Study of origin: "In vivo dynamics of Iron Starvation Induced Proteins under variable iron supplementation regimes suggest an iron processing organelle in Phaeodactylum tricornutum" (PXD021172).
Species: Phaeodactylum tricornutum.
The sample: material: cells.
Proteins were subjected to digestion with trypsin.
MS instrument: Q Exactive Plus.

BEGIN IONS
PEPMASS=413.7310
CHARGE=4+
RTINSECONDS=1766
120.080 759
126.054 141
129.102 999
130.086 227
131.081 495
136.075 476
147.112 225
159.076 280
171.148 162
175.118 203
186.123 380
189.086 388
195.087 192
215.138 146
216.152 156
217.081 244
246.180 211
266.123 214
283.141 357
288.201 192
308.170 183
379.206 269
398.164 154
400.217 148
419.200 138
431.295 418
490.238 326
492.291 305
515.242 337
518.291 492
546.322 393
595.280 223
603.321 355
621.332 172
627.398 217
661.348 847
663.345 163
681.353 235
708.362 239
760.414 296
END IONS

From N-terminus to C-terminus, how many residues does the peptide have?
Peptide length = 16 residues.

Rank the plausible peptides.
ASELGHALLVDDGKVK [99%]

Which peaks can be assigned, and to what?
129.10 (y1-H2O), 130.09 (y1-NH3), 131.08 (a2), 147.11 (y1), 159.08 (b2), 216.15 (y4++), 246.18 (y2), 266.12 (int GHA), 308.17 (int LGH), 379.21 (int LGHA), 400.22 (int DGKV), 431.30 (y4), 546.32 (y5), 595.28 (b6), 661.35 (y6), 760.41 (y7)

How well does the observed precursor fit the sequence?
The mass error is +0.5 ppm, as the calculated m/z is 413.7308.